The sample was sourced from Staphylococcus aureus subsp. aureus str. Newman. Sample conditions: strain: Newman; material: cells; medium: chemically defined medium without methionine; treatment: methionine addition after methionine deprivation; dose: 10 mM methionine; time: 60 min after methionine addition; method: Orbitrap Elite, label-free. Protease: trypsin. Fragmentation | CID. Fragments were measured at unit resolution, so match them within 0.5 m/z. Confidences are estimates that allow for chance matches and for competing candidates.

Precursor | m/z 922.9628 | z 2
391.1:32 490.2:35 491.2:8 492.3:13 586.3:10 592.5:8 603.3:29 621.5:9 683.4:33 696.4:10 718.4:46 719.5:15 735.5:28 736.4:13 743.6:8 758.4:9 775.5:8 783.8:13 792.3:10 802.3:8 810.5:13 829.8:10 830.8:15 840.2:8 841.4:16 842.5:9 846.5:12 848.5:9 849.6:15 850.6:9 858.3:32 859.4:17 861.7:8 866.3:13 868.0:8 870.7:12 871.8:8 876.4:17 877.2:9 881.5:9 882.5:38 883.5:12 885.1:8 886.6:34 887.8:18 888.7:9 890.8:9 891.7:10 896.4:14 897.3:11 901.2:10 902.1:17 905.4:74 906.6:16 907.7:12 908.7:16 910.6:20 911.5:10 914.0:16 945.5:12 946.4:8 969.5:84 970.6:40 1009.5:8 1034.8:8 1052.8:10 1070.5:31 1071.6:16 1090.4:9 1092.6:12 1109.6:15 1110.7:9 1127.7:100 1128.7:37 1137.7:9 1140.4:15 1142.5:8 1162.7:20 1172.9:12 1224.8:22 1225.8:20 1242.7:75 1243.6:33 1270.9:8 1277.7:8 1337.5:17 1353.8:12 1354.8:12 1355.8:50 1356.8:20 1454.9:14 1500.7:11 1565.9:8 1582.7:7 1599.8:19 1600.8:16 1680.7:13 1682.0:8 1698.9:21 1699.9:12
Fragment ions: {"391.1": "b3", "490.2": "b4", "491.2": "b4 iso1", "492.3": "y4", "603.3": "b5", "621.5": "y5", "718.4": "b6", "719.5": "b6 iso1", "735.5": "y6", "736.4": "y6 iso1", "775.5": "b7", "848.5": "a8", "876.4": "b8", "882.5": "y7", "883.5": "y7 iso1", "914.0": "precursor-H2O^2", "945.5": "b9-H2O", "946.4": "b9-H2O iso1", "969.5": "y8", "970.6": "y8 iso1", "1070.5": "y9", "1071.6": "y9 iso1", "1092.6": "b10-H2O", "1127.7": "y10", "1128.7": "y10 iso1", "1242.7": "y11", "1243.6": "y11 iso1", "1353.8": "b12", "1354.8": "b12 iso1", "1355.8": "y12", "1356.8": "y12 iso1", "1454.9": "y13", "1500.7": "b13", "1565.9": "y14-H2O", "1582.7": "b14-NH3", "1599.8": "b14", "1600.8": "b14 iso1", "1698.9": "b15", "1699.9": "b15 iso1"}
Possible identities:
- [Carbamidomethyl]-GFEVLDGTSFNEFVVK (fairly high)
Precursor error: +6.4 ppm
Share of listed intensity explained: 54%
Bonds covered: 13 of 15
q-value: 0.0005
Source protein: Probable glycine dehydrogenase (decarboxylating) subunit 1 (gcvPA, P64217)
Protein's organism: Staphylococcus aureus
Neutral mass: 1843.911 Da
Residues whose order the peaks leave open: G1-E3